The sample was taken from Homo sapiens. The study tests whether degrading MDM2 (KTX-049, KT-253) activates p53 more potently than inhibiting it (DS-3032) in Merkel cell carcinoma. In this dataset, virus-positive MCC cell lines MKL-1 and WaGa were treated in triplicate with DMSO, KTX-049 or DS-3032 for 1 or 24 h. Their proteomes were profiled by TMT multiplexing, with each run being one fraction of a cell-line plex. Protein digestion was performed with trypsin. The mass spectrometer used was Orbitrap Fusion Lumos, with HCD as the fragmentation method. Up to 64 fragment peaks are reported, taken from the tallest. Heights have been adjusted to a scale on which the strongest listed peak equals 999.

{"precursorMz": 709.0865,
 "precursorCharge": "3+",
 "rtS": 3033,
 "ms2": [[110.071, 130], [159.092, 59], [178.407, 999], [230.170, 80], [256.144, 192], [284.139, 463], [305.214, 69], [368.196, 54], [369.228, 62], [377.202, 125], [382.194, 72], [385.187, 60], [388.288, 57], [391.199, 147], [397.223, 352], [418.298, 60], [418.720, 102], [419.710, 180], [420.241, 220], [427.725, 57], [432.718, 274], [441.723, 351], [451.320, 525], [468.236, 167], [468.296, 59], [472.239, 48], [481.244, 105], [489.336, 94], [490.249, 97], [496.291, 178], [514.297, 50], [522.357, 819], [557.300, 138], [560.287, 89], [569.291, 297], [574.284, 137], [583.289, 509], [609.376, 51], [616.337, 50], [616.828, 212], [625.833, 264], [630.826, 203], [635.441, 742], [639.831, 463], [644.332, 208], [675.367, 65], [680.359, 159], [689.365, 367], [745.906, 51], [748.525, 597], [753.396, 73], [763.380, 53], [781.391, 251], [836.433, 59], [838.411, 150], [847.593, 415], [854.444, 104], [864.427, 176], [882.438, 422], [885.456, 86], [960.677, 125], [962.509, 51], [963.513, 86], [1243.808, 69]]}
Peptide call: [+304.2071]-DHSHTPWIVIIAK[+304.2071] (confidence 0.99)
Modifications: a TMTpro tag on the N-terminus and a TMTpro tag on K13
Precursor error: +1.7 ppm
Explained intensity: 73%
Bonds covered: 12 of 12
Protein: NEDD8-activating enzyme E1 regulatory subunit (NAE1, Q13564)
Residues: 208-220
Measured neutral mass: 2124.238 Da
Order taken from the database: none
Marked peaks: 522.36 [y_2]; 635.44 [y_3]; 748.53 [y_4]; 451.32 [y_1]; 583.29 [b_7 2+]; 284.14 [internal PW]; 639.83 [b_8 2+]; 882.44 [b_5]; 847.59 [y_5]; 689.37 [b_9 2+]; 397.22 [internal PWI]; 441.72 [b_5 2+]; 432.72 [b_5-H2O 2+]; 781.39 [b_4]; 420.24 [b_1]; 644.33 [b_3]; 630.83 [b_8-H2O 2+]; 256.14 [internal PW-CO]; 496.29 [internal PWIV]; 864.43 [b_5-H2O]; 680.36 [b_9-H2O 2+]; 391.20 [b_4 2+]; 557.30 [b_2]; 574.28 [b_7-H2O 2+]; 110.07 [Imm-H]; 960.68 [y_6]; 481.24 [b_6-H2O 2+]; 854.44 [a_5]; 490.25 [b_6 2+]; 753.40 [a_4]; 382.19 [b_4-H2O 2+]; 1243.81 [y_8]; 305.21 [cleaved tag]; 385.19 [internal TPW]; 159.09 [Imm-W]; 763.38 [b_4-H2O]; 745.91 [b_10 2+]; 609.38 [internal PWIVI]; 616.34 [a_3]